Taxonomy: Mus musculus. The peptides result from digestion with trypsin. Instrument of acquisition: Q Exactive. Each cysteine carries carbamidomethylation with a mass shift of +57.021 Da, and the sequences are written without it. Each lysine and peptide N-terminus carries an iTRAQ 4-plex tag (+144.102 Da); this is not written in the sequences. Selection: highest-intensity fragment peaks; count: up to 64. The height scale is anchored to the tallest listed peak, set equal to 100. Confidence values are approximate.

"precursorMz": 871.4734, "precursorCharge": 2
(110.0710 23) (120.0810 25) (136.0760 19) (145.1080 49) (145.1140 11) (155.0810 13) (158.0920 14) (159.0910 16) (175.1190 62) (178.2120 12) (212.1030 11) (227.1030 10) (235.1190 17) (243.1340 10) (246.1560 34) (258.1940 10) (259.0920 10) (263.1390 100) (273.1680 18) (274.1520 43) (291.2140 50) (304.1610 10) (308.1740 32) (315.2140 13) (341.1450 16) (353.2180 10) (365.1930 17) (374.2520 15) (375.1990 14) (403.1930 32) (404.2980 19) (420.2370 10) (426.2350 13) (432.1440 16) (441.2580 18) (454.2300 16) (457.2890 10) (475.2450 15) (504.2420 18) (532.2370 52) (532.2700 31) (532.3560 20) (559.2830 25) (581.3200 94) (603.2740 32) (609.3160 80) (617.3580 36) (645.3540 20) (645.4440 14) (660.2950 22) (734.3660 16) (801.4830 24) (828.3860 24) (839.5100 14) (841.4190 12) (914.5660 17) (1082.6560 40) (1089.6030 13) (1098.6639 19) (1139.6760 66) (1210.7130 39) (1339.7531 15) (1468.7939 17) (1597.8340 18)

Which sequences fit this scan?
EEEAGPALALSLIER
Conf.: 99%

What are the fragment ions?
175.1190	y1
304.1610	y2
617.3580	y5
801.4830	y7
914.5660	y8
1082.6560	y10
1139.6760	y11
1210.7130	y12
1339.7531	y13
1468.7939	y14
274.1520	b1
403.1930	b2
532.2370	b3
603.2740	b4
660.2950	b5
828.3860	b7
158.0920	y1-NH3
246.1560	a1
375.1990	a2
504.2420	a3
353.2180	internal PALA
145.1080	intact tag

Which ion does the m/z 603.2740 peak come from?
mz=603.2740; ion=b4; description=the first 4 residues (EEEA), charge 1+

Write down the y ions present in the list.
y1, y2, y5, y7, y8, y10, y11, y12, y13 and y14.

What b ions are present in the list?
b1, b2, b3, b4, b5 and b7.